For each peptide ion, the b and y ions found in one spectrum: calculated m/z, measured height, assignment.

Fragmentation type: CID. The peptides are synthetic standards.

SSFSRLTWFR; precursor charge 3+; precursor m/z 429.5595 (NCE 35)
(609.314 3) <y4>
(600.320 6) <y9^2>
(565.273 2) <b5>
(556.804 100) <y8^2>
(508.267 10) <y3>
(483.269 32) <y7^2>
(439.753 3) <y6^2>
(409.172 2) <b4>
(390.206 9) <b7^2>
(339.682 3) <b6^2>
(322.140 4) <b3>
(305.161 3) <y4^2>
(283.140 2) <b5^2>
(254.637 1) <y3^2>
(175.071 14) <b2>

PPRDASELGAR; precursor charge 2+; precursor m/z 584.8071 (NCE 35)
(994.495 21) <b10>
(923.458 11) <b9>
(866.437 12) <b8>
(818.400 15) <y8>
(753.353 52) <b7>
(703.373 100) <y7>
(632.336 5) <y6>
(624.310 5) <b6>
(545.304 3) <y5>
(537.278 5) <b5>
(536.281 3) <y10^2>
(497.751 3) <b10^2>
(466.241 70) <b4>
(462.233 8) <b9^2>
(433.722 2) <b8^2>
(416.262 56) <y4>
(377.180 2) <b7^2>
(351.214 2) <b3>
(303.178 2) <y3>
(195.113 2) <b2>
(175.119 6) <y1>

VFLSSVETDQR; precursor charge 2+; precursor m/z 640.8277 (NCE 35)
(1106.536 9) <b10>
(1034.511 66) <y9>
(978.478 19) <b9>
(921.427 100) <y8>
(863.451 9) <b8>
(834.395 56) <y7>
(762.403 22) <b7>
(747.363 66) <y6>
(648.295 72) <y5>
(633.361 38) <b6>
(591.293 19) <y10^2>
(534.292 16) <b5>
(519.252 59) <y4>
(517.759 47) <y9^2>
(461.217 3) <y8^2>
(447.260 16) <b4>
(418.204 19) <y3>
(374.185 6) <y6^2>
(360.228 22) <b3>
(303.178 28) <y2>
(247.144 34) <b2>

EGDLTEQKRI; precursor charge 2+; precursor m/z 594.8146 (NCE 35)
(887.531 9) <y7>
(774.447 52) <y6>
(673.399 39) <y5>
(544.357 39) <y4>
(530.293 48) <y9^2>
(529.267 100) <b9^2>
(501.783 26) <y8^2>
(444.269 96) <y7^2>
(416.298 17) <y3>
(302.098 9) <b3>
(288.203 17) <y2>

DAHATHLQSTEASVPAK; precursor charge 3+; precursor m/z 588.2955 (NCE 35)
(1130.605 3) <y11>
(1017.521 13) <y10>
(889.463 50) <y9>
(874.417 11) <b8>
(824.426 8) <y16^2>
(808.887 11) <b16^2>
(802.430 18) <y8>
(788.908 11) <y15^2>
(773.368 95) <b15^2>
(746.358 34) <b7>
(724.842 18) <b14^2>
(720.378 58) <y14^2>
(701.383 34) <y7>
(684.859 24) <y13^2>
(675.308 24) <b13^2>
(634.336 13) <y12^2>
(633.274 21) <b6>
(631.792 18) <b12^2>
(596.273 13) <b11^2>
(572.340 100) <y6>
(565.806 82) <y11^2>
(531.752 18) <b10^2>
(509.264 16) <y10^2>
(501.303 50) <y5>
(496.215 18) <b5>
(481.228 21) <b9^2>
(445.235 5) <y9^2>
(437.712 76) <b8^2>
(414.271 13) <y4>
(401.719 13) <y8^2>
(395.167 11) <b4>
(373.683 16) <b7^2>
(351.195 5) <y7^2>
(324.130 16) <b3>
(317.141 11) <b6^2>
(315.203 34) <y3>
(248.611 3) <b5^2>
(218.150 8) <y2>

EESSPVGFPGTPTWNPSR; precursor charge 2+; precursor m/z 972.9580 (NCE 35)
(1586.712 7) <b15>
(1512.759 5) <y14>
(1472.669 5) <b14>
(1316.638 23) <y12>
(1286.590 1) <b13>
(1259.617 8) <y11>
(1112.548 100) <y10>
(1088.490 11) <b11>
(1015.496 3) <y9>
(958.474 3) <y8>
(930.420 1) <b9>
(857.426 26) <y7>
(843.915 4) <y16^2>
(833.368 20) <b8>
(800.399 5) <y15^2>
(756.883 18) <y14^2>
(686.299 2) <b7>
(659.326 4) <y5>
(658.823 1) <y12^2>
(629.278 2) <b6>
(556.778 2) <y10^2>
(473.247 6) <y4>
(359.204 4) <y3>

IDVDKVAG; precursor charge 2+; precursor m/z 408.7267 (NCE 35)
(741.414 3) <b7>
(703.362 24) <y7>
(670.377 10) <b6>
(588.335 100) <y6>
(571.309 3) <b5>
(489.267 26) <y5>
(443.214 2) <b4>
(374.240 3) <y4>
(371.211 19) <b7^2>
(352.185 1) <y7^2>
(328.187 8) <b3>
(294.671 3) <y6^2>
(229.118 51) <b2>
(187.624 1) <y4^2>
(147.076 4) <y2>

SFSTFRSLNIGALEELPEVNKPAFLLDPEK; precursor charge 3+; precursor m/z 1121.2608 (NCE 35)
(1992.007 3) <b18>
(1968.032 2) <y17>
(1838.990 2) <y16>
(1765.912 41) <b16>
(1709.947 5) <y15>
(1652.828 18) <b15>
(1608.335 4) <b29^2>
(1596.863 70) <y14>
(1543.813 1) <b28^2>
(1523.785 9) <b14>
(1499.810 5) <y13>
(1495.287 100) <b27^2>
(1470.297 2) <y26^2>
(1437.774 5) <b26^2>
(1396.763 5) <y25^2>
(1394.743 13) <b13>
(1370.768 8) <y12>
(1324.690 3) <b24^2>
(1318.713 2) <y24^2>
(1281.659 21) <b12>
(1275.197 3) <y23^2>
(1271.699 23) <y11>
(1251.155 4) <b23^2>
(1218.655 3) <y22^2>
(1215.637 1) <b22^2>
(1210.621 8) <b11>
(1167.110 2) <b21^2>
(1161.633 3) <y21^2>
(1157.656 8) <y10>
(1153.600 24) <b10>
(1105.091 3) <y20^2>
(1103.063 8) <b20^2>
(1076.580 4) <y19^2>
(1046.042 7) <b19^2>
(1041.062 8) <y18^2>
(1040.516 12) <b9>
(1029.562 48) <y9>
(996.507 4) <b18^2>
(984.520 5) <y17^2>
(932.509 4) <y8>
(931.986 2) <b17^2>
(926.473 10) <b8>
(919.999 5) <y16^2>
(883.460 10) <b16^2>
(861.472 4) <y7>
(855.477 16) <y15^2>
(826.918 10) <b15^2>
(813.389 3) <b7>
(798.935 23) <y14^2>
(762.396 6) <b14^2>
(750.409 2) <y13^2>
(726.357 5) <b6>
(714.403 6) <y6>
(697.875 4) <b13^2>
(685.888 2) <y12^2>
(641.333 7) <b12^2>
(636.353 2) <y11^2>
(601.319 3) <y5>
(579.332 2) <y10^2>
(570.256 2) <b5>
(488.235 4) <y4>
(373.208 16) <y3>

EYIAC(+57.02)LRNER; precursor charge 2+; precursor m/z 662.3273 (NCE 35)
(1149.536 38) <b9>
(1020.493 6) <b8>
(918.457 4) <y7>
(906.450 6) <b7>
(687.390 2) <y5>
(637.265 2) <b5>
(597.806 100) <y9^2>
(574.306 2) <y4>
(516.274 11) <y8^2>
(459.732 11) <y7^2>
(424.214 4) <y6^2>
(418.204 11) <y3>
(406.197 4) <b3>
(304.162 2) <y2>
(293.113 13) <b2>

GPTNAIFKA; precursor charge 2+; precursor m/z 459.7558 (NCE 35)
(829.457 9) <b8>
(764.430 25) <y7>
(701.362 72) <b7>
(663.382 31) <y6>
(554.293 59) <b6>
(549.340 22) <y5>
(478.302 41) <y4>
(441.209 56) <b5>
(431.245 19) <y8^2>
(415.232 100) <b8^2>
(382.719 12) <y7^2>
(370.172 16) <b4>
(365.218 75) <y3>
(256.129 12) <b3>
(218.150 41) <y2>
(155.081 6) <b2>

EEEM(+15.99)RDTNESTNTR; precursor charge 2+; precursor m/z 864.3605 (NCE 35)
(1150.432 40) <b9>
(1037.449 20) <y9>
(922.422 100) <y8>
(806.299 40) <b6>
(799.839 40) <y13^2>
(735.318 60) <y12^2>
(670.797 80) <y11^2>
(578.289 80) <y5>